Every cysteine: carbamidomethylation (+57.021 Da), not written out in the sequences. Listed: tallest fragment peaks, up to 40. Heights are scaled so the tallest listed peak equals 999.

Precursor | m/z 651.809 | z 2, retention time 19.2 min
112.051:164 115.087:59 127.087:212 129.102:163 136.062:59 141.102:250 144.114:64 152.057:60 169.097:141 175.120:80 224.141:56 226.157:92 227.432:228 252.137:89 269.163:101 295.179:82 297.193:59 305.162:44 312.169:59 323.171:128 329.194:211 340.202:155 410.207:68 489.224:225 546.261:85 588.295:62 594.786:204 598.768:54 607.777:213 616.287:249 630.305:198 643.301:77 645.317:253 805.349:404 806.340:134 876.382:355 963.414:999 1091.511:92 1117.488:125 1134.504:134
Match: APK[Carbamyl]SACGVCPGR
Certainty: high, 85%
Competing matches: [Carbamyl]-APKSACGVCPGR - very low, 5%
Molecular formula: C51H87N19O17S2
Explained intensity: 66%
Cleavages seen: 10 of 11
From protein: Large ribosomal subunit protein eL34 (RPL34, P49207)
Protein positions: 41-52
Species: Homo sapiens
Observed mass: 1301.603 Da
Explained peaks under the best match:
- 141.102: a2
- 169.097: b2
- 175.120: y1
- 269.163: internal PK[Carbamyl]
- 312.169: y3-NH3
- 323.171: b3-NH3
- 329.194: y3
- 340.202: b3
- 410.207: b4-NH3
- 489.224: y4
- 588.295: y5
- 607.777: y11-NH3^2
- 616.287: y11^2
- 643.301: precursor-NH3^2
- 645.317: y6
- 805.349: y7
- 876.382: y8
- 963.414: y9
- 1117.488: y10-NH3
- 1134.504: y10

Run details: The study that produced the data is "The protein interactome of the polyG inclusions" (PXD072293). Sampled organism(s): Homo sapiens. Sample details: strain: HEK293T; material: cells; genotype: nuclear polyG-EGFP overexpression; treatment: transfection with polyG-EGFP plasmid; time: 48 hours post transfection; extract: purified sarcosyl-insoluble inclusion fraction. The proteins had been digested by trypsin. MS/MS on timsTOF Pro, fragmentation by HCD.